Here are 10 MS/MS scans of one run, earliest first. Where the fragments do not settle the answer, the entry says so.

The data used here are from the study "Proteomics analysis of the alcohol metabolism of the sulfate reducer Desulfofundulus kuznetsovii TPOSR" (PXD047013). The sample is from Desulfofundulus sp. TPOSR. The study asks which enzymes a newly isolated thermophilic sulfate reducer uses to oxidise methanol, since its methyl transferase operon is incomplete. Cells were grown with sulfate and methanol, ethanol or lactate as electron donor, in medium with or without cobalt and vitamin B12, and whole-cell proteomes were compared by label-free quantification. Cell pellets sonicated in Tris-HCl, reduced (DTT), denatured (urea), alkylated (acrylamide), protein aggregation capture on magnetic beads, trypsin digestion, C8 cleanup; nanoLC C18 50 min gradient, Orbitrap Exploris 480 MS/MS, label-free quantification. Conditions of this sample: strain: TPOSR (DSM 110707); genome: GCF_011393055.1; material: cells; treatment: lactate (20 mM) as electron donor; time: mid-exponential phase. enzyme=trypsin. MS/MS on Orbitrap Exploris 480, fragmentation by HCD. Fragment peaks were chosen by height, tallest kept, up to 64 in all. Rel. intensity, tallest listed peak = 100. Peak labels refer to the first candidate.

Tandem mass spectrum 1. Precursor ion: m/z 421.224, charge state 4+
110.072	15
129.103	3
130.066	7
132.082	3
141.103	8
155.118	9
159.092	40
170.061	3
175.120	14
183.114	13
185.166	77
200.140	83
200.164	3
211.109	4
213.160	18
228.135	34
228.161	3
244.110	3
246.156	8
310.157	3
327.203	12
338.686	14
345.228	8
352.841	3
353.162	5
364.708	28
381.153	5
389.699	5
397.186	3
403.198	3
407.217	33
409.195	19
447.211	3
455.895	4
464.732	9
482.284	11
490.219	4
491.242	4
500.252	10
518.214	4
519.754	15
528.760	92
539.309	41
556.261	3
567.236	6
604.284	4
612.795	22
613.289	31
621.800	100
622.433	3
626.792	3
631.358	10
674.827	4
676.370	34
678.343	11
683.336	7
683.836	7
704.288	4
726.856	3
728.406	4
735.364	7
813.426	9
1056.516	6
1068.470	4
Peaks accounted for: 110.072 -> immonium H, 159.092 -> immonium W, 175.120 -> y1, 185.166 -> a2, 200.140 -> internal-IN-CO, 213.160 -> b2, 228.135 -> internal-IN, 244.110 -> internal-WG, 246.156 -> y2, 310.157 -> y8+++, 327.203 -> b3, 338.686 -> y6++, 345.228 -> y3, 352.841 -> y10+++, 381.153 -> internal-GADH, 407.217 -> y7++, 464.732 -> y8++, 482.284 -> y4, 491.242 -> y9-H2O++, 500.252 -> y9++, 519.754 -> y10-H2O++, 528.760 -> y10++, 539.309 -> y5, 612.795 -> y11-H2O++, 613.289 -> y11-NH3++, 621.800 -> y11++, 676.370 -> y6, 678.343 -> y12++, 726.856 -> y13-NH3++, 735.364 -> y13++, 813.426 -> y7, 1056.516 -> y10
Match: VINIWGADHHGHVAR (99%)

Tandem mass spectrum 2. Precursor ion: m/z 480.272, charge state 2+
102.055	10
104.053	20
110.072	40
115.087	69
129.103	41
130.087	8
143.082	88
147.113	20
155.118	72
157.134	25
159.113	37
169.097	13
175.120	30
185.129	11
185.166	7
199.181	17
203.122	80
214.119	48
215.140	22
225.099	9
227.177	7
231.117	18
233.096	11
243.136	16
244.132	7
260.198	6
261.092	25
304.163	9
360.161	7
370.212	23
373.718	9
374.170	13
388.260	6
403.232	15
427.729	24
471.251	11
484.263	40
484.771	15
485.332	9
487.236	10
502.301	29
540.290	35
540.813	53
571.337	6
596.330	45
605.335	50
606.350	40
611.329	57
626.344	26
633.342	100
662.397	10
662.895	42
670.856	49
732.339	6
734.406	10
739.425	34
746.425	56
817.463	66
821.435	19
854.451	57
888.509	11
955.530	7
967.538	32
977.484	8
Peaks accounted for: 104.053 -> immonium M, 115.087 -> a2, 129.103 -> y1-H2O, 130.087 -> y1-NH3, 143.082 -> b2, 147.113 -> y1, 214.119 -> b3, 260.198 -> y2, 373.718 -> y6++, 388.260 -> y3, 487.236 -> internal-LMNQ, 502.301 -> y4, 633.342 -> y5, 746.425 -> y6, 817.463 -> y7, 888.509 -> y8
Match: AAALMNQLK (99%)
Probably co-isolated: VMELLDKAHVER, charge 3, m/z 480.60; its peaks: 175.120 -> y1, 231.117 -> b2, 304.163 -> y2, 360.161 -> b3, 403.232 -> y3, 540.290 -> y4, 611.329 -> y5, 739.425 -> y6, 854.451 -> y7, 967.538 -> y8

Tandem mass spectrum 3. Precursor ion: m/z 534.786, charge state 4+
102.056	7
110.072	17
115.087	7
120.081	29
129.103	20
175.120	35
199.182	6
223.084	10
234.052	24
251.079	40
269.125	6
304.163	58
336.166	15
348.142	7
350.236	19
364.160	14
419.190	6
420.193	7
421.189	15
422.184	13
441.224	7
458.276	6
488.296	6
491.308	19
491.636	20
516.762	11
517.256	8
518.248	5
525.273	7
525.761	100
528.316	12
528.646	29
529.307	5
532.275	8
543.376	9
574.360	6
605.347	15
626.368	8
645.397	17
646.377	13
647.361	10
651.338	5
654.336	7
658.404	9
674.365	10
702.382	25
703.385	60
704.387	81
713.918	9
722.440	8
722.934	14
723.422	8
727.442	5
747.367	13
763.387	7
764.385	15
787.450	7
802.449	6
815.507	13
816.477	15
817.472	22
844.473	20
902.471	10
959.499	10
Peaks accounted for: 110.072 -> immonium H, 120.081 -> immonium F, 175.120 -> y1, 458.276 -> b4, 605.347 -> b5, 654.336 -> y6
Match: RSTIFPQMIGHTLAVHDGR (45%); or RSTIFPQMIGHTIAVHDGR (45%)

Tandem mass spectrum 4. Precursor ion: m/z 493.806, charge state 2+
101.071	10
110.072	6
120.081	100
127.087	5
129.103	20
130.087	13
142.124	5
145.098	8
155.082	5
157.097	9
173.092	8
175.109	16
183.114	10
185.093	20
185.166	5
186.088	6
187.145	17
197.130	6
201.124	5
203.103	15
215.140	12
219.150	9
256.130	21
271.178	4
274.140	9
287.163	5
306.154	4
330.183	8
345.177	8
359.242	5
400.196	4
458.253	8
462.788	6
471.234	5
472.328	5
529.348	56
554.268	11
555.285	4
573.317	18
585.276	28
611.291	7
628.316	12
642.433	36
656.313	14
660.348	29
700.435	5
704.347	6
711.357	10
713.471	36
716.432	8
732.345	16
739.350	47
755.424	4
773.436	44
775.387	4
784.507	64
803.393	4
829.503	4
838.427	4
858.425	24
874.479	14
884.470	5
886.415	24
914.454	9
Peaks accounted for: 175.109 -> a2, 185.093 -> b2-H2O, 203.103 -> b2, 256.130 -> b3-H2O, 271.178 -> y2-NH3, 274.140 -> b3, 345.177 -> b4, 359.242 -> y3, 472.328 -> y4, 529.348 -> y5, 642.433 -> y6, 713.471 -> y7, 784.507 -> y8
Match: TTAALGLALR (99%)

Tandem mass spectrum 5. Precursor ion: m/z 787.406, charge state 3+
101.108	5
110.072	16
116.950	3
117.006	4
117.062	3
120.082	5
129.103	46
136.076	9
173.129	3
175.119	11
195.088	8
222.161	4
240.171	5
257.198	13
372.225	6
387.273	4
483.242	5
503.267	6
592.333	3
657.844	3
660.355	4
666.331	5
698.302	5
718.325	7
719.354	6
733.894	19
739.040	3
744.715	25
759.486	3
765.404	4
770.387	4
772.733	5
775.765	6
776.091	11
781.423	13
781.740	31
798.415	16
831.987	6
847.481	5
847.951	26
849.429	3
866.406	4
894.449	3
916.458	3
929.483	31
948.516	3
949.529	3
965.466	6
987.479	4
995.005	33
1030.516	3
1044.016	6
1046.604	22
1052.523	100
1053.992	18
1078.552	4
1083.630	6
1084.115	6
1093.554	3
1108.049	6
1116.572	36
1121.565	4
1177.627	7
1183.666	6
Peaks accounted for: 101.108 -> a1, 120.082 -> immonium F, 129.103 -> b2++, 136.076 -> immonium Y, 175.119 -> y1, 240.171 -> b2-NH3, 257.198 -> b2, 372.225 -> b3, 387.273 -> y3, 503.267 -> b4, 660.355 -> y12++, 666.331 -> b5, 733.894 -> y13++, 744.715 -> y19+++, 765.404 -> b6, 781.740 -> precursor-NH3+++, 798.415 -> y14++, 847.951 -> y15++, 849.429 -> b15++, 894.449 -> b7, 929.483 -> y16++, 948.516 -> y8, 987.479 -> b17++, 995.005 -> y17++, 1044.016 -> b18++, 1052.523 -> y18++, 1093.554 -> b19++, 1108.049 -> y19-NH3++, 1116.572 -> y19++
Match: KKDMYVEFGGTRTPSFELVR (90%)

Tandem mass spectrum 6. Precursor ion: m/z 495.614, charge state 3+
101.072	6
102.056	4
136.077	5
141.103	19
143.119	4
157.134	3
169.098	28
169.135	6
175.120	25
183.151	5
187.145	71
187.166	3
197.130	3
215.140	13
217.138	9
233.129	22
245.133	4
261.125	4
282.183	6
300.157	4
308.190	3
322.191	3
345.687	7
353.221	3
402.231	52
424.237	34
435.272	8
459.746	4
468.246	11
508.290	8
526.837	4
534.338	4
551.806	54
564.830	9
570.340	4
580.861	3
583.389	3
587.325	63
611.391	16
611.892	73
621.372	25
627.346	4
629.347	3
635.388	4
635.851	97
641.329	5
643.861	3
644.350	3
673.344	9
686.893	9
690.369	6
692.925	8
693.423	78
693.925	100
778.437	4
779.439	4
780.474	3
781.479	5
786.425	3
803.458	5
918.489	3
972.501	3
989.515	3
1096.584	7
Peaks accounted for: 141.103 -> internal-PA-CO, 169.098 -> internal-PA, 175.120 -> y1, 187.145 -> a2, 197.130 -> b2-H2O, 215.140 -> b2, 282.183 -> internal-LPA, 300.157 -> internal-IAD, 345.687 -> y5++, 353.221 -> internal-PAIA, 402.231 -> y6++, 424.237 -> y11+++, 459.746 -> y7++, 468.246 -> internal-PAIAD, 551.806 -> y9++, 587.325 -> y10++, 635.851 -> y11++, 673.344 -> y5-NH3, 690.369 -> y5, 786.425 -> y6-NH3, 803.458 -> y6, 918.489 -> y7, 972.501 -> y8-NH3, 989.515 -> y8
Match: TLPAIADIPFRDR (99%)

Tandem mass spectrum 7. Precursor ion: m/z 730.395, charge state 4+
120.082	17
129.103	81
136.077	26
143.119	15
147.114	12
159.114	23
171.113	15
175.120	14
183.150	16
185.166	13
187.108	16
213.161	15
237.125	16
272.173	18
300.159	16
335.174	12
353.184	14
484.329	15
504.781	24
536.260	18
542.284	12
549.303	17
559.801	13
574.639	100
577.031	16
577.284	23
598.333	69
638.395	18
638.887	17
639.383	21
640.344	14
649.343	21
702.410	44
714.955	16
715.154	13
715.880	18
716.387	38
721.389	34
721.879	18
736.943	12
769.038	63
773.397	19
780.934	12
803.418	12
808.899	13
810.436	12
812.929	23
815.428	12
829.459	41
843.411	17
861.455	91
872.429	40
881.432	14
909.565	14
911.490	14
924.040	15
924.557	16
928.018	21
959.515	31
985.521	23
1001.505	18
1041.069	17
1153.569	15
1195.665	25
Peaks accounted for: 136.077 -> immonium Y, 175.120 -> y1, 353.184 -> internal-PGPT, 536.260 -> b4, 542.284 -> y15+++, 549.303 -> internal-PGPTPV, 574.639 -> y16+++, 577.284 -> y10-H2O++, 649.343 -> b5, 780.934 -> y15-CH4SO++, 803.418 -> b7, 812.929 -> y15++, 829.459 -> y16-CH4SO++, 861.455 -> y16++, 959.515 -> y18++, 1001.505 -> b9, 1153.569 -> y10-H2O
Match: QYLMIPGPTPVPPSVVAAMSRPM(ox)IGHR (50%); or QYLMIPGPTPVPPSVVAAM(ox)SRPMIGHR (35%)

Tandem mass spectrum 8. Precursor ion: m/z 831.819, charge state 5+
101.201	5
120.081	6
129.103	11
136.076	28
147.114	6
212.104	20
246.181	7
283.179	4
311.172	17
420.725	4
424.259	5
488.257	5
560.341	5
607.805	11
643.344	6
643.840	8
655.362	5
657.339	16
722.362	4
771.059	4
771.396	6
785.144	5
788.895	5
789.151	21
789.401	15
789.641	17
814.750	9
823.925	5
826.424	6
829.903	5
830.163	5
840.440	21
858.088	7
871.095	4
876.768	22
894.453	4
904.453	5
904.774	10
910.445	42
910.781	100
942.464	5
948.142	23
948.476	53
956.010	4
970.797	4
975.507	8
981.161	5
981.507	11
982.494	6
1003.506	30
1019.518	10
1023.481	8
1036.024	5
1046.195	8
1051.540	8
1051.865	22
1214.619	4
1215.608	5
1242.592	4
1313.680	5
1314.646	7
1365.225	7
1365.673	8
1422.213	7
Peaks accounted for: 120.081 -> immonium F, 129.103 -> y1-H2O, 136.076 -> immonium Y, 147.114 -> y1, 246.181 -> y2, 311.172 -> internal-PNV, 420.725 -> b8++, 424.259 -> internal-PNVI, 560.341 -> y5, 607.805 -> b11++, 655.362 -> b6, 657.339 -> b12++, 771.059 -> y20+++, 771.396 -> y20+++ isotope, 814.750 -> y21+++, 840.440 -> b8, 876.768 -> y23+++, 910.445 -> y24+++, 910.781 -> y24+++ isotope, 948.142 -> y25+++, 948.476 -> y25+++ isotope, 975.507 -> a9, 981.161 -> y26+++, 1003.506 -> b9, 1051.540 -> y28+++, 1051.865 -> y28+++ isotope, 1214.619 -> b11, 1313.680 -> b12, 1314.646 -> y23++
Match: LSHLGFGQYPNVITGEMFEEMAARGEFKRPSDGKEVK (90%)

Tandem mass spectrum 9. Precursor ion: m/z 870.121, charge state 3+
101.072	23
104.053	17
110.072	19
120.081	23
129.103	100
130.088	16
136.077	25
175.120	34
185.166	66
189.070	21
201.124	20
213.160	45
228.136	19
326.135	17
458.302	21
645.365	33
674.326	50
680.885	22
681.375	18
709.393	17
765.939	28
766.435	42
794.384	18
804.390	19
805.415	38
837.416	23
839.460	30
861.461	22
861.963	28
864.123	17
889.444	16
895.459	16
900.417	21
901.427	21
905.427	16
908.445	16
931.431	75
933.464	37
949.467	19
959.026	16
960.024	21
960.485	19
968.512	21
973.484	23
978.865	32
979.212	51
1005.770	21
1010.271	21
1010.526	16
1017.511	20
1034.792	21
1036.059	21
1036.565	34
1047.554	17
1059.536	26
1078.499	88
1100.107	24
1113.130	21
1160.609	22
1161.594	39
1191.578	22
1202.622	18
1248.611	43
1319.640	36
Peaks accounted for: 104.053 -> immonium M, 120.081 -> immonium F, 175.120 -> y1, 189.070 -> b2, 645.365 -> b11++, 674.326 -> y5, 680.885 -> b12++, 709.393 -> b13++, 765.939 -> b14++, 766.435 -> b14++ isotope, 839.460 -> b15++, 864.123 -> precursor-H2O+++, 931.431 -> y8, 933.464 -> b8-H2O, 959.026 -> b18-H2O++, 1078.499 -> y9, 1161.594 -> b10, 1191.578 -> y10, 1248.611 -> y11, 1319.640 -> y12
Match: MGLDFKKMPLKAGIFGAEPWSER (90%)

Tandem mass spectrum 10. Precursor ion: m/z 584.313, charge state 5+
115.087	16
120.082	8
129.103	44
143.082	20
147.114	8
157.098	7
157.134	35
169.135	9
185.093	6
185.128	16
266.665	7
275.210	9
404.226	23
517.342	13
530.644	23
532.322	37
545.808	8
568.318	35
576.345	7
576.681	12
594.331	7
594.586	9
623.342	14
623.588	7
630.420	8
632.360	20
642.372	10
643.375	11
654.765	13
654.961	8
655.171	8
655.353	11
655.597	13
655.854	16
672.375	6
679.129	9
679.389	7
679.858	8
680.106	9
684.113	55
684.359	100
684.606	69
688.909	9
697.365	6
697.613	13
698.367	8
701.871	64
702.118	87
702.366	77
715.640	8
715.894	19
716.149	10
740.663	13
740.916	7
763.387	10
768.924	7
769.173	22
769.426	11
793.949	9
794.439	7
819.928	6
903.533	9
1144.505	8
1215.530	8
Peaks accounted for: 120.082 -> immonium F, 157.134 -> a2, 185.128 -> b2, 266.665 -> y5++, 404.226 -> y4, 530.644 -> y15+++, 532.322 -> y5, 568.318 -> y11++, 632.360 -> y12++, 688.909 -> y13++
Match: LADEDWDRVLDVNLKGAFNTIKAASR (90%)